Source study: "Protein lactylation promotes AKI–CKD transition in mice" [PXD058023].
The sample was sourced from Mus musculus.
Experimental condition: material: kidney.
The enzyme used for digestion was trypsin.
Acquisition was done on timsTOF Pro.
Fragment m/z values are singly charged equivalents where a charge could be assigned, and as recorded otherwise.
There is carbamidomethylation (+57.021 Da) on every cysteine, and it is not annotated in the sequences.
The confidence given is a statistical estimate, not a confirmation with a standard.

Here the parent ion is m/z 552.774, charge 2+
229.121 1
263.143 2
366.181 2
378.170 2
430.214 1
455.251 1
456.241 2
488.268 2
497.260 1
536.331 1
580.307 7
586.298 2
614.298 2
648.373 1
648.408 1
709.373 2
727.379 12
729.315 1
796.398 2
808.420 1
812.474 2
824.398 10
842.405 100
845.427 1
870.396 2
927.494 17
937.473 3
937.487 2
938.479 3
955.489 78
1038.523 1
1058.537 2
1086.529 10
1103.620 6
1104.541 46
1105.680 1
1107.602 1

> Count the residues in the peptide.
Length: 8 residues.

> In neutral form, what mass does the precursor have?
Applying (m/z − 1.00728) × 2 yields 1103.533 Da.

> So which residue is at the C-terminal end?
M = methionine.

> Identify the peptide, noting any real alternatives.
LDHK(+86.04)FDLM, 90%

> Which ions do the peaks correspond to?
[(229.121, "b2"), (263.143, "y2"), (366.181, "b3"), (378.170, "y3"), (580.307, "b4"), (614.298, "int. DHK(+86.04)F"), (709.373, "b5-H2O"), (727.379, "b5"), (824.398, "b6-H2O"), (842.405, "b6"), (927.494, "a7"), (937.473, "b7-H2O"), (938.479, "b7-H2O 13C"), (955.489, "b7"), (1104.541, "precursor")]

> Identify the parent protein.
Tubulin alpha chain-like 3 (Tubal3, Q3UX10), residues 398 to 405 (not unique: other genes encoding it, 7).